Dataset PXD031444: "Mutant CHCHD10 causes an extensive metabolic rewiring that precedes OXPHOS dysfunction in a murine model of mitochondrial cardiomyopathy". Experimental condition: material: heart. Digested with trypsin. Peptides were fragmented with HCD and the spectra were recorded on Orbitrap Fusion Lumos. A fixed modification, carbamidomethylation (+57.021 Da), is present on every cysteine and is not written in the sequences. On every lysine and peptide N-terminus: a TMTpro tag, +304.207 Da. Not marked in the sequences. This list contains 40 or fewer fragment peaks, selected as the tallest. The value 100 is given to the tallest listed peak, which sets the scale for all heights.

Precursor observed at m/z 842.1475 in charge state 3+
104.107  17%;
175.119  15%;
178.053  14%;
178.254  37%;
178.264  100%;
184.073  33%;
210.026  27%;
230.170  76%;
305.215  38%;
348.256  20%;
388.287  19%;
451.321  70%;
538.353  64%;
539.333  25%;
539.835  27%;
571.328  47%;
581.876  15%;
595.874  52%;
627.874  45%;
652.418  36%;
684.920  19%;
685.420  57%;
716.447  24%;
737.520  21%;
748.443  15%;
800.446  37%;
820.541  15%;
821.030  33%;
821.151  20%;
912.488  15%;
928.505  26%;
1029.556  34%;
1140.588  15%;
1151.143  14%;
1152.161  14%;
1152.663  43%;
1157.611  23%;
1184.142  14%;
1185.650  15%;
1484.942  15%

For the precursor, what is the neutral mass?
Take the m/z, subtract 1.00728, multiply what remains by 3, and you get 2523.421 Da.

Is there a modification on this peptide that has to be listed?
Yes, this peptide has oxidation on M2.

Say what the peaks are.
451.321 (y1 +K) | 538.353 (y2 +S) | 685.420 (y3 +F) | 800.446 (y4 +D) | 928.505 (y5 +Q) | 1029.556 (y6 +T) | 1157.611 (y7 +Q) | 737.520 (b1 +K) | 571.328 (b4²⁺ +M[Oxidation]QE) | 627.874 (b5²⁺ +L) | 748.443 (b7²⁺ +LQ) | 1140.588 (y7-NH3) | 305.215 (tag ion)

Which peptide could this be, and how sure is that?
KM[Oxidation]QELLQTQDFSK
Match probability: 0.99